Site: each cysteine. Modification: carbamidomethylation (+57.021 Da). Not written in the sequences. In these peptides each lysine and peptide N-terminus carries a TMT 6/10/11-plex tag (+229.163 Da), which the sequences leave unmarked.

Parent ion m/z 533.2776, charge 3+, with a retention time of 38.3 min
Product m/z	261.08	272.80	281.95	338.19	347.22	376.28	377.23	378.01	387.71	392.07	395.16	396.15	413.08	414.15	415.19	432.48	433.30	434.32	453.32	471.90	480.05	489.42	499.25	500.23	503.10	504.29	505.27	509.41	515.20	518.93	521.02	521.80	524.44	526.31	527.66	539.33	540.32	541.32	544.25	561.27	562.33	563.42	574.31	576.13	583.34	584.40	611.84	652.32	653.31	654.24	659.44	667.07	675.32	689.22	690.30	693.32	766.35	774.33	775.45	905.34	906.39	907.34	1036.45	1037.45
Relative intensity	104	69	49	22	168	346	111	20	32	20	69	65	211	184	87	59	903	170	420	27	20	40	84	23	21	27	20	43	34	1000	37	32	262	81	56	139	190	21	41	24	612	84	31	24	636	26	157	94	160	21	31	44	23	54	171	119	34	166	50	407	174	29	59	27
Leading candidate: VAVCDMMEGK (very high)
Mods: only the fixed ones; Theoretical neutral mass: 1596.8080 Da; Share of listed intensity explained: 71%; Taxon: Homo sapiens; Neutral mass: 1596.811 Da; Stretches of unproven order: V1-V3
Ions assigned: 347.22 y4++, 376.28 y1, 377.23 y1 M+1, 387.71 b5++, 413.08 y5++, 433.30 y2, 434.32 y2 M+1, 453.32 b6++, 499.25 b3, 500.23 b3 M+1, 518.93 b7++, 544.25 y3-H2O, 562.33 y3, 563.42 y3 M+1, 583.34 b8++, 611.84 b9++, 659.44 b4, 675.32 y4-H2O, 693.32 y4, 774.33 b5, 775.45 b5 M+1, 905.34 b6, 906.39 b6 M+1, 1036.45 b7, 1037.45 b7 M+1

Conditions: In terms of species, the sample is from Homo sapiens. The study maps proteins near the angiotensin II type 1 receptor (AT1R) after stimulation with six ligands of different bias (full agonist, partial agonist, G protein-biased and beta-arrestin-biased agonists) at 90 s, 10 min and 60 min, using APEX peroxidase proximity labeling in receptor-overexpressing cells. Biotinylated proteins were enriched and quantified by multiplexed TMT proteomics, with four independent experiments per time point. Digestion was done with trypsin. How were the ions fragmented? By CID. Expect fragment mass errors of up to 0.5 m/z.